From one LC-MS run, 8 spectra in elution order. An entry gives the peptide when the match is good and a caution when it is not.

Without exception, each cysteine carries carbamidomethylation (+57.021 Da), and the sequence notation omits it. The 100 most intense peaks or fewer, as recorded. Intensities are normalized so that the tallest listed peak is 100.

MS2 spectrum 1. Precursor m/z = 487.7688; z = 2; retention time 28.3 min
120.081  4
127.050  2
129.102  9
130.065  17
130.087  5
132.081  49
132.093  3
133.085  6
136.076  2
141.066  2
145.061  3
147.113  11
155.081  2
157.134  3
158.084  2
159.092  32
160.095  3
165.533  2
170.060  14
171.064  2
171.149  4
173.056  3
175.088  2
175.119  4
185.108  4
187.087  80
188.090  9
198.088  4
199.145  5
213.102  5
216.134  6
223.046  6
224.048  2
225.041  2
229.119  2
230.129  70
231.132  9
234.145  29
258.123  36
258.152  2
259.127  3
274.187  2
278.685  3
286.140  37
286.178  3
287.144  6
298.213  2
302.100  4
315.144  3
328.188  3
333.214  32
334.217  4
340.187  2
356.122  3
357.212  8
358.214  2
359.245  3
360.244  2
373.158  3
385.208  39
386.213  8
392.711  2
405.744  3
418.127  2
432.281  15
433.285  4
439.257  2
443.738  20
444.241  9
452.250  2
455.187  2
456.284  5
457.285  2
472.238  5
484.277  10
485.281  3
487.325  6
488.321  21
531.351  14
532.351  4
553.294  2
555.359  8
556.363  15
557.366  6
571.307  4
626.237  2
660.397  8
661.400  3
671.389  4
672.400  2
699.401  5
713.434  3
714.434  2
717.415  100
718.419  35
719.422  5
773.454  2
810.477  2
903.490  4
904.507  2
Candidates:
1) AWGEVVVSK [99%]
Modified residues: none
Chemical formula: C45H71N11O13
Explained intensity: 61%
Peak annotations: 129.102 (y1-H2O); 130.087 (y1-NH3); 147.113 (y1); 159.092 (immonium W); 160.095 (immonium W+i); 171.149 (internal VV-CO); 199.145 (internal VV); 216.134 (y2-H2O); 229.119 (internal EV); 230.129 (a2); 231.132 (a2+i); 234.145 (y2); 258.123 (b2); 259.127 (b2+i); 286.140 (internal GEV); 286.178 (internal VVS); 287.144 (internal GEV+i); 298.213 (internal VVV); 315.144 (b3); 328.188 (internal EVV); 333.214 (y3); 334.217 (y3+i); 385.208 (internal GEVV); 386.213 (internal GEVV+i); 432.281 (y4); 433.285 (y4+i); 443.738 (y8-NH3^2); 444.241 (y8-NH3^2+i); 452.250 (y8^2); 531.351 (y5); 532.351 (y5+i); 660.397 (y6); 661.400 (y6+i); 699.401 (y7-H2O); 717.415 (y7); 718.419 (y7+i); 719.422 (y7+2i); 903.490 (y8)

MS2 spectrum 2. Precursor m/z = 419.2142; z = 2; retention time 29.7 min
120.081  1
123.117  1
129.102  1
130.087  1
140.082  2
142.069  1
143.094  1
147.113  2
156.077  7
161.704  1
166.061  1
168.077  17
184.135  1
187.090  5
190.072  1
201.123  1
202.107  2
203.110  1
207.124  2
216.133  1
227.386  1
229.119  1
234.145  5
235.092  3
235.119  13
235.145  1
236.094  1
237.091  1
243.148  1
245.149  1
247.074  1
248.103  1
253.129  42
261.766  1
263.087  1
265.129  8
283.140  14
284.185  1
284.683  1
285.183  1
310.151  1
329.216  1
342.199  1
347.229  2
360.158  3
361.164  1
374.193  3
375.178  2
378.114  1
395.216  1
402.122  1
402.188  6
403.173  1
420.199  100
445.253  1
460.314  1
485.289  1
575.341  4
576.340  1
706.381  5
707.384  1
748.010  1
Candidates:
1) MMDLISK [90%]
Modified residues: none
Chemical formula: C35H64N8O11S2
Explained intensity: 10%
Peak annotations: 129.102 (y1-H2O); 130.087 (y1-NH3); 147.113 (y1); 216.133 (y2-H2O); 234.145 (y2); 235.092 (a2); 236.094 (a2+i); 263.087 (b2); 329.216 (y3-H2O); 347.229 (y3); 378.114 (b3); 460.314 (y4); 575.341 (y5); 576.340 (y5+i); 706.381 (y6); 707.384 (y6+i)

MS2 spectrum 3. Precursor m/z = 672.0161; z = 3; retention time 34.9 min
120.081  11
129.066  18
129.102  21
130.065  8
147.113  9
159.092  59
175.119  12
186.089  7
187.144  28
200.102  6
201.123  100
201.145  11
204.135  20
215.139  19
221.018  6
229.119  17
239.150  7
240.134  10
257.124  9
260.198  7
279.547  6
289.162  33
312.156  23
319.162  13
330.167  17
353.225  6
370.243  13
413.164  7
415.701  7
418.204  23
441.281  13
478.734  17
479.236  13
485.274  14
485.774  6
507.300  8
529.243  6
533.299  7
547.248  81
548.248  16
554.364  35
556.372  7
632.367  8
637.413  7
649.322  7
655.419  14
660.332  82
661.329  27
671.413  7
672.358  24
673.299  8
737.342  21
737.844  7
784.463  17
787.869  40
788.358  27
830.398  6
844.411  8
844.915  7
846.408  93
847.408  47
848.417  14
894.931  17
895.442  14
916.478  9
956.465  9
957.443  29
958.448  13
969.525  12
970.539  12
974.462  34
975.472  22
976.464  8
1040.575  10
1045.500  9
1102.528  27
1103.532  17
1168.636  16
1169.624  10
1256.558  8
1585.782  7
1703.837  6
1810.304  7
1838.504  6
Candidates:
1) KQIALTEQGAQWLEENR [99%]
Modified residues: none
Chemical formula: C87H140N26O29
Explained intensity: 63%
Peak annotations: 120.081 (b2-H2O^2); 129.066 (internal GA); 159.092 (immonium W); 175.119 (y1); 186.089 (internal QG); 187.144 (internal LT-CO); 200.102 (internal AQ); 215.139 (internal LT); 239.150 (b2-H2O); 240.134 (b2-NH3); 257.124 (internal QGA); 289.162 (y2); 353.225 (b3-NH3); 370.243 (b3); 418.204 (y3); 441.281 (b4); 478.734 (y7-H2O^2); 479.236 (y7-H2O^2+i); 485.274 (b9^2); 485.774 (b9^2+i); 529.243 (y4-H2O); 547.248 (y4); 548.248 (y4+i); 554.364 (b5); 637.413 (b6-H2O); 655.419 (b6); 660.332 (y5); 661.329 (y5+i); 784.463 (b7); 846.408 (y6); 847.408 (y6+i); 848.417 (y6+2i); 956.465 (y7-H2O); 957.443 (y7-NH3); 958.448 (y7-NH3+i); 969.525 (b9); 974.462 (y7); 975.472 (y7+i); 1040.575 (b10); 1045.500 (y8); 1102.528 (y9); 1103.532 (y9+i); 1168.636 (b11)

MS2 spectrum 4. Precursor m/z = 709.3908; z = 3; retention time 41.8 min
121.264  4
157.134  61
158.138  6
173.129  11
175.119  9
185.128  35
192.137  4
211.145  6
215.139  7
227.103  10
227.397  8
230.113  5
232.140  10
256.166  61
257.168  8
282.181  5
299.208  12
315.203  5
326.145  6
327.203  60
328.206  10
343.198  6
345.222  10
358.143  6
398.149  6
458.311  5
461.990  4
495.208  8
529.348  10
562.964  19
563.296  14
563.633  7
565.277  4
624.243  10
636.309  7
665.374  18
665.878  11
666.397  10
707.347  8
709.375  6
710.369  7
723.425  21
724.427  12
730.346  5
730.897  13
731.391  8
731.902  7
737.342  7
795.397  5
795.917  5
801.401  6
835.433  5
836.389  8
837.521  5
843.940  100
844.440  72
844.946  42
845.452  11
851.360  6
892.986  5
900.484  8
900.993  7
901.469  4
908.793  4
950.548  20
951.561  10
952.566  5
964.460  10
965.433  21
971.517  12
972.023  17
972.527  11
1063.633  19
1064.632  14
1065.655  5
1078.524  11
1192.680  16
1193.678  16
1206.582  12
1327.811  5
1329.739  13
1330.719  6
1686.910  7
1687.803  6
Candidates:
1) AIAAIPEMHELNIGHAIIGR [99%]
Modified residues: none
Chemical formula: C94H156N28O26S
Explained intensity: 72%
Peak annotations: 157.134 (a2); 158.138 (a2+i); 175.119 (y1); 185.128 (b2); 211.145 (internal IP); 227.103 (internal PE); 232.140 (y2); 256.166 (b3); 257.168 (b3+i); 282.181 (internal AIP); 299.208 (a4); 327.203 (b4); 328.206 (b4+i); 345.222 (y3); 358.143 (internal PEM); 398.149 (internal EMH); 458.311 (y4); 529.348 (y5); 624.243 (internal PEMHE); 665.374 (y12^2); 665.878 (y12^2+i); 666.397 (y6); 723.425 (y7); 724.427 (y7+i); 730.897 (y13^2); 835.433 (y15-NH3^2); 843.940 (y15^2); 844.440 (y15^2+i); 844.946 (y15^2+2i); 845.452 (y15^2+3i); 900.484 (y16^2); 900.993 (y16^2+i); 950.548 (y9); 971.517 (y18^2); 972.023 (y18^2+i); 972.527 (y18^2+2i); 1063.633 (y10); 1064.632 (y10+i); 1192.680 (y11); 1193.678 (y11+i); 1329.739 (y12)

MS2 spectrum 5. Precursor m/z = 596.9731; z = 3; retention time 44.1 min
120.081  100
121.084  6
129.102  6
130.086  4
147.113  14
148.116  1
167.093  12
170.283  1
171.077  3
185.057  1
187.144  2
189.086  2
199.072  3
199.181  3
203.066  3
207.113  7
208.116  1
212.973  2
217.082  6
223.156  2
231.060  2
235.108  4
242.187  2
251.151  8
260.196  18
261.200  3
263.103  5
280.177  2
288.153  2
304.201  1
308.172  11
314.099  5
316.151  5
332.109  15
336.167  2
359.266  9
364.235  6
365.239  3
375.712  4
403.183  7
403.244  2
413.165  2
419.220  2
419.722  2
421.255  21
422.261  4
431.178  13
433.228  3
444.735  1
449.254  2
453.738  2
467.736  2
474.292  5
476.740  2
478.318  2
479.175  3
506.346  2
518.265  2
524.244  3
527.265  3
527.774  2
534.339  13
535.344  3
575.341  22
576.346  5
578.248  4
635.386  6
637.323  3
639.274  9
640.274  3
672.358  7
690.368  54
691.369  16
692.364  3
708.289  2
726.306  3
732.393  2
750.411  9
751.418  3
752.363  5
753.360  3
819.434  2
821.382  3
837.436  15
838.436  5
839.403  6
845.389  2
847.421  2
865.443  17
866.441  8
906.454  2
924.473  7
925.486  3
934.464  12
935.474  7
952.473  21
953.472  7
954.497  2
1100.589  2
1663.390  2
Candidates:
1) DHLVATVESYAPLM(ox)AR [60%]
2) other [40%]
Peak annotations: 419.220 (y7^2); 419.722 (y7^2+i); 433.228 (b8^2); 453.738 (y8-H2O^2); 467.736 (b9-H2O^2); 476.740 (b9^2); 518.265 (b5-H2O); 527.265 (y9^2); 637.323 (b6); 837.436 (y7); 838.436 (y7+i); 847.421 (b8-H2O); 865.443 (b8); 866.441 (b8+i); 906.454 (y8-H2O); 924.473 (y8); 934.464 (b9-H2O); 935.474 (b9-H2O+i); 952.473 (b9); 953.472 (b9+i)

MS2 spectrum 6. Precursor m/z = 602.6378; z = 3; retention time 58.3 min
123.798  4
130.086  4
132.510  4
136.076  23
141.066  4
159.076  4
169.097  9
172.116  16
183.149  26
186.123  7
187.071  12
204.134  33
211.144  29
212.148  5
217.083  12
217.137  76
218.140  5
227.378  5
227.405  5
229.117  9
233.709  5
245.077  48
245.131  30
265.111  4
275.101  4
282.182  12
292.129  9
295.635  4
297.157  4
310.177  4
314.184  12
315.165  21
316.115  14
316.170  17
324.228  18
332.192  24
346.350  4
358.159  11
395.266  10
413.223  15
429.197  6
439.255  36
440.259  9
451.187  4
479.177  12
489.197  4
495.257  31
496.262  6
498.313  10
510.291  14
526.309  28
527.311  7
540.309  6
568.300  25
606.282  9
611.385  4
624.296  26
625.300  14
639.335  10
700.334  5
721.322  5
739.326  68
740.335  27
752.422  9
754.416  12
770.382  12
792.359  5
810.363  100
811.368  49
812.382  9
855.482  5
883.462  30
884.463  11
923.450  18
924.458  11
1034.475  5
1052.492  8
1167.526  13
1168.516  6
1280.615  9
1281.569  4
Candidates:
1) MIAPILDEIADEYQGK [99%]
Modified residues: none
Chemical formula: C80H128N18O27S
Explained intensity: 86%
Peak annotations: 130.086 (y1-NH3); 136.076 (immonium Y); 159.076 (internal AD-CO); 169.097 (internal AP); 183.149 (internal PI-CO); 186.123 (y2-H2O); 187.071 (internal AD); 204.134 (y2); 211.144 (internal PI); 212.148 (internal PI+i); 217.083 (internal DE-CO); 217.137 (a2); 218.140 (a2+i); 229.117 (internal LD); 245.077 (internal DE); 245.131 (b2); 282.182 (internal IAP); 292.129 (internal YQ); 314.184 (y3-H2O); 315.165 (y3-NH3); 316.115 (internal ADE); 324.228 (internal PIL); 332.192 (y3); 358.159 (internal LDE); 395.266 (internal IAPI); 413.223 (b4); 429.197 (internal DEIA); 439.255 (internal PILD); 440.259 (internal PILD+i); 479.177 (internal ADEY); 495.257 (y4); 496.262 (y4+i); 498.313 (a5); 526.309 (b5); 527.311 (b5+i); 568.300 (internal PILDE); 606.282 (y5-H2O); 624.296 (y5); 625.300 (y5+i); 721.322 (y6-H2O); 739.326 (y6); 740.335 (y6+i); 754.416 (b7); 792.359 (y7-H2O); 810.363 (y7); 811.368 (y7+i); 883.462 (b8); 884.463 (b8+i); 923.450 (y8); 924.458 (y8+i); 1034.475 (y9-H2O); 1052.492 (y9); 1167.526 (y10); 1280.615 (y11)

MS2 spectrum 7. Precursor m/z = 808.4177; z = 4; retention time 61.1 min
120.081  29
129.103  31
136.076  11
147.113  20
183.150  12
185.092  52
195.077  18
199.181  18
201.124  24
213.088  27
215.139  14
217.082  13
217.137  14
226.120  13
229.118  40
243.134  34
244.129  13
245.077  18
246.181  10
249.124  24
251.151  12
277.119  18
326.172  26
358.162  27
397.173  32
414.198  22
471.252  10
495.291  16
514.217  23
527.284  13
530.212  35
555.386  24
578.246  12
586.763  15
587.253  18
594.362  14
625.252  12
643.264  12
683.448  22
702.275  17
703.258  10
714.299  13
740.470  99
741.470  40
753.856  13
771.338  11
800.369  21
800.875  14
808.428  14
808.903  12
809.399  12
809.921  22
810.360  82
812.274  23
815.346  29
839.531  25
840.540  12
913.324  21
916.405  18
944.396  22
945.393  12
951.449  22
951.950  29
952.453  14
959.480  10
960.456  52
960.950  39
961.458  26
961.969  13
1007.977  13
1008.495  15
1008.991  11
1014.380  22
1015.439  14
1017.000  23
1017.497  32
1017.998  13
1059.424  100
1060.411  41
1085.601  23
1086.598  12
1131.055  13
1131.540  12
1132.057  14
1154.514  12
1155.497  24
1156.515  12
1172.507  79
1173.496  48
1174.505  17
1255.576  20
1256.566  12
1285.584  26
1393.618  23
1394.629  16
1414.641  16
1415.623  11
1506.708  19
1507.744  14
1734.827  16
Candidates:
1) QGIDLPVTGIAHSPDDTSDLIDMVGGAPLVVK [90%]
Modified residues: none
Chemical formula: C141H232N36O48S
Explained intensity: 32%
Peak annotations: 129.103 (y1-H2O); 147.113 (y1); 226.120 (internal GAP); 246.181 (y2); 326.172 (internal DLP); 397.173 (b4-NH3); 414.198 (b4); 527.284 (b5); 555.386 (y5); 683.448 (y7); 740.470 (y8); 741.470 (y8+i); 839.531 (y9); 840.540 (y9+i); 951.449 (b19-H2O^2); 951.950 (b19-NH3^2); 952.453 (b19-NH3^2+i); 960.456 (b19^2); 960.950 (b19^2+i); 961.458 (b19^2+2i); 1007.977 (b20-H2O^2); 1008.495 (b20-NH3^2); 1008.991 (b20-NH3^2+i); 1017.000 (b20^2); 1017.497 (b20^2+i); 1017.998 (b20^2+2i); 1085.601 (y11); 1086.598 (y11+i); 1131.055 (b22^2)

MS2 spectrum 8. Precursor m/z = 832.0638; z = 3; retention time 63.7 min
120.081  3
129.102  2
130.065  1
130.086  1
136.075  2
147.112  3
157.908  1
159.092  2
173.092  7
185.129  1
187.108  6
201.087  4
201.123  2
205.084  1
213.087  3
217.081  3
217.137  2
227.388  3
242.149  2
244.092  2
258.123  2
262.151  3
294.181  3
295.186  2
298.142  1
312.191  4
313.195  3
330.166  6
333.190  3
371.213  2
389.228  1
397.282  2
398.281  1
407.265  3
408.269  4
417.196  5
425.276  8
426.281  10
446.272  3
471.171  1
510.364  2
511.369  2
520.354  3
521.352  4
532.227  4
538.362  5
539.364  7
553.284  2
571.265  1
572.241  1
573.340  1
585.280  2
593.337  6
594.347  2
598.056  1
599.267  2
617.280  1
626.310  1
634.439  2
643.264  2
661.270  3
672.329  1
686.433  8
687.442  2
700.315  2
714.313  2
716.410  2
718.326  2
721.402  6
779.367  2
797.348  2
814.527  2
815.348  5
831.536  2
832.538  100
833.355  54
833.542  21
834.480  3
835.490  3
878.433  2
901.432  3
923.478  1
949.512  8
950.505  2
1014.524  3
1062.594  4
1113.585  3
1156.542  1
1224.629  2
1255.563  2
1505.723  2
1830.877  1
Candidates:
1) WALMTETPDEEELDLQFLASR [99%]
Modified residues: none
Chemical formula: C110H168N26O38S
Explained intensity: 11%
Peak annotations: 120.081 (immonium F); 159.092 (immonium W); 258.123 (b2); 262.151 (y2); 333.190 (y3); 371.213 (b3); 446.272 (y4); 585.280 (b5-H2O); 593.337 (y5); 721.402 (y6); 834.480 (y7); 835.490 (y7+i); 949.512 (y8); 1062.594 (y9)

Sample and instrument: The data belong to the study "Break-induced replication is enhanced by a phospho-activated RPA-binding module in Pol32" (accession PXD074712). Organisms in this study: Escherichia coli and Saccharomyces cerevisiae. The study asks whether the Pol32 subunit of DNA polymerase delta contains a phosphorylation-regulated RPA-binding module that promotes break-induced replication. Recombinant Trx-Pol32 RBM fusion protein, expressed in E. coli, was phosphorylated in vitro by different TAP-tagged yeast kinases. Phosphorylation sites were then mapped by mass spectrometry. Sample conditions: material: recombinant Trx-Pol32 RBM (aa 248-264) fusion protein expressed in E. coli; treatment: in vitro kinase reaction with TAP-tagged Cdc5. Proteolytic enzyme: trypsin. The fragmentation method was HCD, and the measurements were made on Orbitrap Exploris 480.